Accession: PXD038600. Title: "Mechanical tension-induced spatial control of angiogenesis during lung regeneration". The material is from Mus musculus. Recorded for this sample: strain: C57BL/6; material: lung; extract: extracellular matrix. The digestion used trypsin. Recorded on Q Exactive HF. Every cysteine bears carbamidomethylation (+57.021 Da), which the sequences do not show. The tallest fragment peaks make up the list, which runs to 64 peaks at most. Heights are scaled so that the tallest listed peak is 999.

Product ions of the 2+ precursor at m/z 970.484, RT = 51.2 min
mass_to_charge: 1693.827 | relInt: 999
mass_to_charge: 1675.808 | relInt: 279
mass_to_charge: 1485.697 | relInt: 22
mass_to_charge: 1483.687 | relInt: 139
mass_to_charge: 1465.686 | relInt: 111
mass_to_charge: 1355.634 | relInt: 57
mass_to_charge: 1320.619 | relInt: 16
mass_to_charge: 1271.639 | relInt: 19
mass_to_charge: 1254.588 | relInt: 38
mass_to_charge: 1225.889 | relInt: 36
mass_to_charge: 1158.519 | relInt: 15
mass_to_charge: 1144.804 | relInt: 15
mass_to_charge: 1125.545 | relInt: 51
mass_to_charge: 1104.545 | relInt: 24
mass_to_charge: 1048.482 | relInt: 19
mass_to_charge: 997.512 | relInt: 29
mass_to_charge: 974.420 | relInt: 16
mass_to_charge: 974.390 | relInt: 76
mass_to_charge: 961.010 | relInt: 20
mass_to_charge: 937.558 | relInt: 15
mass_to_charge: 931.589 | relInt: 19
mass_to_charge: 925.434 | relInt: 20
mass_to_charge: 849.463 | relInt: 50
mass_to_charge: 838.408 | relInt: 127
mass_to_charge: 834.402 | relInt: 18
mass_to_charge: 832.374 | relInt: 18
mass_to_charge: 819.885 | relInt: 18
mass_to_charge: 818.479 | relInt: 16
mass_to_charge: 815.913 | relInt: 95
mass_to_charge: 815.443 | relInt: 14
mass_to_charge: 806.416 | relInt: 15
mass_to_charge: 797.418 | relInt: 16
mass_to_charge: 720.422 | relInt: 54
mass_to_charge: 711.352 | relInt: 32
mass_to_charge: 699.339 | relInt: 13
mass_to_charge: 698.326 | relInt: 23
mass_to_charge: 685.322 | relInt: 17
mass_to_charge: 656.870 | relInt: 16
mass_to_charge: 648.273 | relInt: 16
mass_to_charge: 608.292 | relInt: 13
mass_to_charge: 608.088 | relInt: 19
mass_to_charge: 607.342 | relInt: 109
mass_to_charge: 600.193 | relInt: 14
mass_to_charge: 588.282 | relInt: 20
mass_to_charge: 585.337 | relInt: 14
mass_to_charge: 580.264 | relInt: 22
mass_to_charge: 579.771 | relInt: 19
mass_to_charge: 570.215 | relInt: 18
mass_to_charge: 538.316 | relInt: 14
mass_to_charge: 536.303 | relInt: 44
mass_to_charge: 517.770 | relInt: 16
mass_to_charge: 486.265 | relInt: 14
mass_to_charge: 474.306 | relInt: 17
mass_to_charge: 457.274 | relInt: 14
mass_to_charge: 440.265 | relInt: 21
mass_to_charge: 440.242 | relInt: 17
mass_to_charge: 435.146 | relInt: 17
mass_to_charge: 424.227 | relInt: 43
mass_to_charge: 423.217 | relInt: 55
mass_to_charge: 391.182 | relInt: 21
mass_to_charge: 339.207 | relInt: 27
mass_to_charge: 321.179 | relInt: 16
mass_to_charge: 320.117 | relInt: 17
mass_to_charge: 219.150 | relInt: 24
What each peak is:
* 423.217 = y3 +FEK
* 536.303 = y4 +I
* 607.342 = y5 +A
* 720.422 = y6 +L
* 849.463 = y7 +E
* 1125.545 = y9 +EM(+15.99)
* 1254.588 = y10 +E
* 1355.634 = y11 +T
* 1483.687 = y12 +Q
* 1693.827 = y14 +PI
* 457.274 = b4
* 585.337 = b5 +Q
* 1465.686 = y12-H2O
* 1675.808 = y14-H2O
* 838.408 = y14-H2O^2
* 797.418 = b7-H2O
* 219.150 = a2
Proposed sequence: FVPIQTEEM(+15.99)ELAIFEK - 0.99
Elemental formula: C89H138N18O28S | Monoisotopic mass: 1938.9649 Da | Matched intensity: 68% | Backbone bonds with an ion: 10 of 15 | Neutral mass: 1938.953 Da